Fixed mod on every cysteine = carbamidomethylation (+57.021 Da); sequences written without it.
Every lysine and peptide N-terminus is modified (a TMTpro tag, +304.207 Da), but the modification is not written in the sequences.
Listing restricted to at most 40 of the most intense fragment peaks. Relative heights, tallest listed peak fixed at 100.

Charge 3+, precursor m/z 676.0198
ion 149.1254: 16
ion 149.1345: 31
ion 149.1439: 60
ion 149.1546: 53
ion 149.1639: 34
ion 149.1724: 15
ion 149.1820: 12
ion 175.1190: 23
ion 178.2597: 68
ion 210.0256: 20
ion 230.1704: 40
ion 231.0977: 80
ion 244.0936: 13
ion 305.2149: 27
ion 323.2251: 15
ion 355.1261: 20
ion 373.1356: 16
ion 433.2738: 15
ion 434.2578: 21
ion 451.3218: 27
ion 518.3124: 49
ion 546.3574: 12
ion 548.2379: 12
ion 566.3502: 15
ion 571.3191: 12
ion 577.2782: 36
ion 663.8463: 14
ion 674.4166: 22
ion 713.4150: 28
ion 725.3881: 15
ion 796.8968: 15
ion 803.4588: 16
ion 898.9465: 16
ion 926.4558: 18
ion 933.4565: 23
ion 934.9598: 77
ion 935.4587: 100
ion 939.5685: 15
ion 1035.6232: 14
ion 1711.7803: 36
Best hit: EHEAMKDELCR - 0.90
Modifications: only the fixed ones; Formula: C72[13C]14H142N20[15N]4O27S2; Share of listed intensity explained: 14%; From protein: Microfibrillar-associated protein 5 (Mfap5, Q9QZJ6); Observed mass: 2025.038 Da
Matched peaks:
175.1190  y_1
577.2782  y_4
663.8463  y_8^2
796.8968  y_10^2
434.2578  b_1
571.3191  b_2
725.3881  b_7^2
305.2149  whole tag

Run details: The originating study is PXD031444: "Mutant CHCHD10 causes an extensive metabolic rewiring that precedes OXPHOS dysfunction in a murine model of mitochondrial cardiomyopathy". Sample from Mus musculus. Sample conditions: material: heart. Enzyme: trypsin. Data were collected with HCD fragmentation on Orbitrap Fusion Lumos.